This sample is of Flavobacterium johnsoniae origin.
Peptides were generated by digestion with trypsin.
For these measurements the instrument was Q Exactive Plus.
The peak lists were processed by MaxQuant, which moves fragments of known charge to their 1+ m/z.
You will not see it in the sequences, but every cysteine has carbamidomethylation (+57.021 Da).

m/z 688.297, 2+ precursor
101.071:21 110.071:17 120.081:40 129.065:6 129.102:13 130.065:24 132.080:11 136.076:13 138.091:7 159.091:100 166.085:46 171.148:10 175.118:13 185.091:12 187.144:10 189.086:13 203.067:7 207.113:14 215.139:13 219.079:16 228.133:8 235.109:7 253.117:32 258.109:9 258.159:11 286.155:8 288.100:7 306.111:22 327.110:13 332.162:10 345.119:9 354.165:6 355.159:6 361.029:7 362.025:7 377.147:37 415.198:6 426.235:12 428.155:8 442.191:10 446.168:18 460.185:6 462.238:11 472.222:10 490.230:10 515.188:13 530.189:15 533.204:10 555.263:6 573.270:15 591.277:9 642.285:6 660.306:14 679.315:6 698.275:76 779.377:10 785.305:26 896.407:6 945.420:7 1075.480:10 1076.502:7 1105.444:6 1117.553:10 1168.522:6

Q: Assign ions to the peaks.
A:
120.08 immonium F
166.09 y1
235.11 y2-H2O
253.12 y2
288.10 b3-H2O
306.11 b3
327.11 int. PSC-H2O
332.16 int. M[Oxidation]AL
345.12 int. PSC
354.17 y3
377.15 b4
426.24 b5-CH4SO
446.17 int. PSCT
462.24 a5
472.22 b5-H2O
490.23 b5
533.20 int. PSCTS
573.27 b6-H2O
591.28 b6
698.28 y6
785.31 y7

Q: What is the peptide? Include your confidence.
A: GTM[Oxidation]ALTSPSCTSF (confidence 0.99)

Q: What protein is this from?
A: Lipocalin-like domain-containing protein (SAMN05444388_103242, A0A1M5KWN4), residues 86 to 98.